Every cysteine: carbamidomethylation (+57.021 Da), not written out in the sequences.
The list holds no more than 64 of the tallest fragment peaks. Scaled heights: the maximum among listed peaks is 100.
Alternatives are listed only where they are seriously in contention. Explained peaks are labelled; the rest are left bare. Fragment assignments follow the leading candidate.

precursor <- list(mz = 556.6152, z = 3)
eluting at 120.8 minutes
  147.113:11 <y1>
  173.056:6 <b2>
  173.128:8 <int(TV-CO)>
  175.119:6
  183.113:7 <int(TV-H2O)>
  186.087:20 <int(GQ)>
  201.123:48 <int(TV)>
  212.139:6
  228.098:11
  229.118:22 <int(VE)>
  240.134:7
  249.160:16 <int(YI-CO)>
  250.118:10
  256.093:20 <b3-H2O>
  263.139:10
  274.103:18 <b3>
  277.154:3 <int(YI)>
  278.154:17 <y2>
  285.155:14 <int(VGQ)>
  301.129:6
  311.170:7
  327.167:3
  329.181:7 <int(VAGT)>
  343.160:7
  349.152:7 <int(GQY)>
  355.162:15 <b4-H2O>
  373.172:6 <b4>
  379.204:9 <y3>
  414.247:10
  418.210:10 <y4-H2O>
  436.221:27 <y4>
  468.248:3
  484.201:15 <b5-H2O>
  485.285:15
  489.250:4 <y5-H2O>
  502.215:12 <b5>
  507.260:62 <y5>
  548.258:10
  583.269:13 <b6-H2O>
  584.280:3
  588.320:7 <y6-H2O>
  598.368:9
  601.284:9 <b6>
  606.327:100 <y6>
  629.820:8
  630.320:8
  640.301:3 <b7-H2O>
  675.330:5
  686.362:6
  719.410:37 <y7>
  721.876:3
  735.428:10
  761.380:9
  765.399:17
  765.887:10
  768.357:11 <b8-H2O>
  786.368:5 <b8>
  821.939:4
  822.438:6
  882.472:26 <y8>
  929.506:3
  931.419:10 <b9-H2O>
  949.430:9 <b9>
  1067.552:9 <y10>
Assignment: DGTVEVGQYIVAGTMK
Estimated confidence: firm, 99%
Competing matches: n/a
Formula: C72H118N18O25S
Error: +0.1 ppm
Protein match: Translation initiation factor IF-2 (infB, Q6MMS6)
Residues: 669-684
Species: Bdellovibrio bacteriovorus
Neutral mass: 1666.824 Da

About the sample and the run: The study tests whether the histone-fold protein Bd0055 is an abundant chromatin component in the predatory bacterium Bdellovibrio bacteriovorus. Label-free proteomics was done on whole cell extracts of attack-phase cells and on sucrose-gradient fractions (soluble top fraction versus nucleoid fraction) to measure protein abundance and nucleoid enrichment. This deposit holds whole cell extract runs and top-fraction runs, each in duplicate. Conditions of this sample: organism: Bdellovibrio bacteriovorus; material: cells; extract: whole cell extract; method: Q Exactive, HCD, 120 min gradient. Protein digestion was performed with trypsin. Note that fragmentation was by HCD.